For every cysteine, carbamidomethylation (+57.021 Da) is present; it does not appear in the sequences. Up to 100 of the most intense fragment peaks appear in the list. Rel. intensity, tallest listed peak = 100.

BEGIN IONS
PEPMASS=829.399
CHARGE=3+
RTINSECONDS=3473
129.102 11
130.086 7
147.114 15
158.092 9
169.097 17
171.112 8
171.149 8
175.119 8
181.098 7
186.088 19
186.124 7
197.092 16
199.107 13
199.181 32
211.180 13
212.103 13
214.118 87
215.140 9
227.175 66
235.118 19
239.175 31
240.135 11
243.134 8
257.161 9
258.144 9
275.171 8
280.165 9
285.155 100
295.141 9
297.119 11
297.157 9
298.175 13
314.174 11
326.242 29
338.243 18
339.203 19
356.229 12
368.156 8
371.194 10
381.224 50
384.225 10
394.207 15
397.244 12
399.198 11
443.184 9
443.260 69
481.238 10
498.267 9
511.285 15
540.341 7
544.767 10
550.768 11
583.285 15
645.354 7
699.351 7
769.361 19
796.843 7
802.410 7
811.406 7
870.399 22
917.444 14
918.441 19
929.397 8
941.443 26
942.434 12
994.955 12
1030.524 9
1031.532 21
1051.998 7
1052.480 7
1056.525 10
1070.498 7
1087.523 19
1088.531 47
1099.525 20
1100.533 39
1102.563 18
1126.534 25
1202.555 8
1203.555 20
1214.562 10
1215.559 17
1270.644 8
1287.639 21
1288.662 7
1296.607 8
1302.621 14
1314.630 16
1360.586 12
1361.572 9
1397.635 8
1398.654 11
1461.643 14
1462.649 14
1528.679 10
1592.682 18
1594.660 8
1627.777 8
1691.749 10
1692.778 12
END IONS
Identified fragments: 147.114 (y1 +K), 381.224 (y3 +PH), 583.285 (y5 +SD), 769.361 (y6 +W), 870.399 (y7 +T), 941.443 (y8 +A), 1126.534 (y10 +GQ), 1360.586 (y12 +SM[Oxidation]), 1461.643 (y13 +T), 1592.682 (y14 +M), 796.843 (y14^2), 1691.749 (y15 +V), 994.955 (y18^2 +PTV), 1051.998 (y19^2 +N), 214.118 (b2 +VN), 285.155 (b3 +A), 384.225 (b4 +V), 498.267 (b5 +N), 129.102 (y1-H2O), 130.086 (y1-NH3), 1052.480 (y9-NH3), 1397.635 (y13-CH4SO), 1528.679 (y14-CH4SO), 197.092 (b2-NH3), 481.238 (b5-NH3), 186.124 (a2), 257.161 (a3), 356.229 (a4), 280.165 (int. PTV-H2O), 298.175 (int. PTV), 397.244 (int. PTVV), 399.198 (int. NAVN), 1462.649 (y13 iso1)
Match: VNAVNPTVVMTSM[Oxidation]GQATWSDPHK 0.99
Calculated mass: 2485.1730 Da
Explained intensity: 38%
Bonds covered: 15 of 22
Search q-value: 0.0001
Protein: L-xylulose reductase (DCXR, Q7Z4W1)
Location: 174-196
Species: Homo sapiens
Precursor neutral mass: 2485.175 Da
Order not fixed by the main ion series: V1-N2, P6-V8, S12-M13, G14-Q15, S19-D20, P21-H22
Further peaks fit a co-eluting peptide: LEQGQAIDDLMPAQK (2+), giving 243.134 (b2), 275.171 (y2), 371.194 (b3), 443.260 (y4), 802.410 (y7), 917.444 (y8), 1030.524 (y9)

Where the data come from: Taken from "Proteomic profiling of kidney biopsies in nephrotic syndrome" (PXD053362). The biological material was derived from Homo sapiens. Sample details: material: laser-microdissected kidney biopsy tissue (FFPE); clinical group: idiopathic nephrotic syndrome. Proteins were digested with trypsin. Fragmentation by HCD; spectra measured on Orbitrap Exploris 480.